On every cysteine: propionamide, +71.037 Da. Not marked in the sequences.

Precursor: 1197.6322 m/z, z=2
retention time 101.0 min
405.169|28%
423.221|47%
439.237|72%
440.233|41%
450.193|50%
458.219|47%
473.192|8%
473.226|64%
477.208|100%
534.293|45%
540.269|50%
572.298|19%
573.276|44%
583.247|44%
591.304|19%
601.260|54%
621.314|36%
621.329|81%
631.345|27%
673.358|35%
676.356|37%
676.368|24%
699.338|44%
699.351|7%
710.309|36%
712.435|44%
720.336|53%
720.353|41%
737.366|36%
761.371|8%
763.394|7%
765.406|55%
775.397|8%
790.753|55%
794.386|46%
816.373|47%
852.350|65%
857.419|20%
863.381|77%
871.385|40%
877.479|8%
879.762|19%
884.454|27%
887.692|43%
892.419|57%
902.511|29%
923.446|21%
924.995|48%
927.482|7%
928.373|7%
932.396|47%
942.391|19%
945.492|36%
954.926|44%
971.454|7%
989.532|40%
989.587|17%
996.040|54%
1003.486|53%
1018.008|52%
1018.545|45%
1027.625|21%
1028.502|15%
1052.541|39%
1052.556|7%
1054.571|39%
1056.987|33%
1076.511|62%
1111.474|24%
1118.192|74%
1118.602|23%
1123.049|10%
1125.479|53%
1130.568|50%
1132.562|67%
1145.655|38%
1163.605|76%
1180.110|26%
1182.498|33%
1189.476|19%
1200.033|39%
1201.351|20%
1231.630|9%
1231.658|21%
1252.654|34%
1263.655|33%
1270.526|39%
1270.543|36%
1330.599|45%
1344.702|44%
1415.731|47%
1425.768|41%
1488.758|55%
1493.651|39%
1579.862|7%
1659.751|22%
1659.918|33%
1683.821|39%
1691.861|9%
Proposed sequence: NFTNLFGQPLVCLLSPTAYPK, probability 0.90
PTMs: only the fixed ones
Elemental formula: C112H172N26O30S
Monoisotopic mass: 2393.2453 Da
Matched intensity: 13%
Bond coverage: 7 of 20
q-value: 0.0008
Protein's organism: Homo sapiens
Neutral mass: 2393.250 Da
Order taken from the database: N1-N4, L5-F6, Q8-L10, C12-L14, P16-K21
Explained peaks: 477.208 b4, 1163.605 y10, 1132.562 b10, 720.336 b6-NH3, 794.386 b7, 573.276 b5-NH3, 737.366 b6, 676.368 y6, 1231.658 b11, 763.394 y7

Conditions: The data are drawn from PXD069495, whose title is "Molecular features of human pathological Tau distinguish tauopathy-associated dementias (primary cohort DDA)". Organism(s): Homo sapiens. The sample: material: cerebral cortex; clinical group: Alzheimer disease; extract: sarkosyl-insoluble fraction. The digesting enzyme was trypsin. The spectra were recorded on timsTOF Pro.